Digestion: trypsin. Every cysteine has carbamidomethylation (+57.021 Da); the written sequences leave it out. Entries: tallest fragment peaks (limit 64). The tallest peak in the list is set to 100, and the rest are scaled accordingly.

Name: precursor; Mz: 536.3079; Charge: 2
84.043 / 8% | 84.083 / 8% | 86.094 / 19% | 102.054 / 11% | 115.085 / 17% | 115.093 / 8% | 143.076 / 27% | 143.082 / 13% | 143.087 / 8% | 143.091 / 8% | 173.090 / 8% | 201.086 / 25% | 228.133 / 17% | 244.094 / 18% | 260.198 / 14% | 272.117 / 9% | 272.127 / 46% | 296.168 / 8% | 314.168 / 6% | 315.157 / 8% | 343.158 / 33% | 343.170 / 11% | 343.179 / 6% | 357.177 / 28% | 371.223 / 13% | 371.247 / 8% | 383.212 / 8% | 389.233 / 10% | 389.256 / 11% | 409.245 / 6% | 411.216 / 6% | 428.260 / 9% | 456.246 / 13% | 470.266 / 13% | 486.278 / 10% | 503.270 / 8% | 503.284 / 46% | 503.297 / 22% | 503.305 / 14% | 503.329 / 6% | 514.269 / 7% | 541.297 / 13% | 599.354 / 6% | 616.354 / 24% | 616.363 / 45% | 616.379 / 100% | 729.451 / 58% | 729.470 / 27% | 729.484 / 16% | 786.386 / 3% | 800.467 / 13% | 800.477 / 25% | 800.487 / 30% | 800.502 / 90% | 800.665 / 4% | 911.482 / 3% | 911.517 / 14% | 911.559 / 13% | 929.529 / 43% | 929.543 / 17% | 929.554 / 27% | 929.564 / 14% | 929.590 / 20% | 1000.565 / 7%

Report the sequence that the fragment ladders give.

Precursor (2+) at m/z 536.3079: neutral mass 1070.601 Da.

From the C-terminus, the y series, with water plus one proton (19.018) as its origin:
y2 260.198: +241.180 = a gap that may be K + L/I (this step gives no order)
y3 389.233: +129.035 = E
y4 503.284: +114.051 = N
y5 616.363: +113.079 = L/I
y6 729.451: +113.088 = L/I
y7 800.487: +71.036 = A
y8 929.529: +129.042 = E
y9 1000.565: +71.036 = A
Interval from the last y ion to the full peptide (MH+): 71.04 = A

b-ion ladder, read starting at the N-terminus, from a single proton (1.007):
b2 143.082: +142.075 = tentatively A + A
b3 272.127: +129.045 = E
b4 343.158: +71.031 = A
b5 456.246: +113.088 = L/I

From these steps alone: AAEALLNE{241.180}. Read L as L or I.

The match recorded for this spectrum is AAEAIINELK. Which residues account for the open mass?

The gap of 241.180 is LK, calculated 241.179.
The whole peptide comes to 1070.597 Da, against 1070.601 measured.

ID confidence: 99%
Assigned peaks:
84.043  Imm-E-H2O
86.094  Imm-L/I
102.054  Imm-E
115.085  a2
143.082  b2
260.198  y2
272.127  b3
314.168  int EAI
343.158  b4
357.177  int INE
371.223  y3-H2O
389.233  y3
456.246  b5
503.284  y4
616.363  y5
729.451  y6
800.487  y7
911.517  y8-H2O
929.529  y8
1000.565  y9